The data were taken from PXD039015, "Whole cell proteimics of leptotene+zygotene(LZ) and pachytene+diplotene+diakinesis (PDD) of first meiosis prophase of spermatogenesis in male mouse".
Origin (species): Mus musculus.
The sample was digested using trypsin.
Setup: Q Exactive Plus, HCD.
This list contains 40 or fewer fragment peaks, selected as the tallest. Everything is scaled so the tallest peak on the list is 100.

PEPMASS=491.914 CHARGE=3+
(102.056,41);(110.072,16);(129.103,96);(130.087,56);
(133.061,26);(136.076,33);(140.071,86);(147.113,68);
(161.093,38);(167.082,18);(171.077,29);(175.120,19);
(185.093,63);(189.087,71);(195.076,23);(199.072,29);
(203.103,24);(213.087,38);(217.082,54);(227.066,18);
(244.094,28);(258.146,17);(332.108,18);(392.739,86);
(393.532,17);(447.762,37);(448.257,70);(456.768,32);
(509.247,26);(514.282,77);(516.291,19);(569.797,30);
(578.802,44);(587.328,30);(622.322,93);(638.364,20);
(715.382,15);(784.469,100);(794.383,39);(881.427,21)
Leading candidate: ETSEDQPIRAAEK
Assignment confidence: secure
PTMs: none; Chemical formula: C60H100N18O25; Theoretical neutral mass: 1472.7107 Da; Backbone bonds with an ion: 6 of 12; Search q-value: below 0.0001; Source protein: Nuclear autoantigenic sperm protein (Nasp, Q99MD9); Precursor neutral mass: 1472.720 Da; Order not fixed by the main ion series: E1-T2, P7-E12
Assigned peaks:
(102.056,41) [a1+];(110.072,16) [unknown];(129.103,96) [y1-H2O+];(130.087,56) [y1-NH3+];
(133.061,26) [unknown];(136.076,33) [unknown];(140.071,86) [unknown];(147.113,68) [y1+];
(161.093,38) [TS-CO internal];(167.082,18) [unknown];(171.077,29) [TS-H2O internal];(175.120,19) [unknown];
(185.093,63) [unknown];(189.087,71) [TS internal];(195.076,23) [unknown];(199.072,29) [SE-H2O internal];
(203.103,24) [a2+];(213.087,38) [b2-H2O+];(217.082,54) [SE internal];(227.066,18) [unknown];
(244.094,28) [DQ internal];(258.146,17) [y2-H2O+];(332.108,18) [SED internal];(392.739,86) [y7++];
(393.532,17) [unknown];(447.762,37) [y8-H2O++];(448.257,70) [y8-NH3++];(456.768,32) [y8++];
(509.247,26) [unknown];(514.282,77) [y9++];(516.291,19) [unknown];(569.797,30) [y10-H2O++];
(578.802,44) [y10++];(587.328,30) [unknown];(622.322,93) [y11++];(638.364,20) [PIRAAE internal];
(715.382,15) [unknown];(784.469,100) [y7+];(794.383,39) [unknown];(881.427,21) [unknown]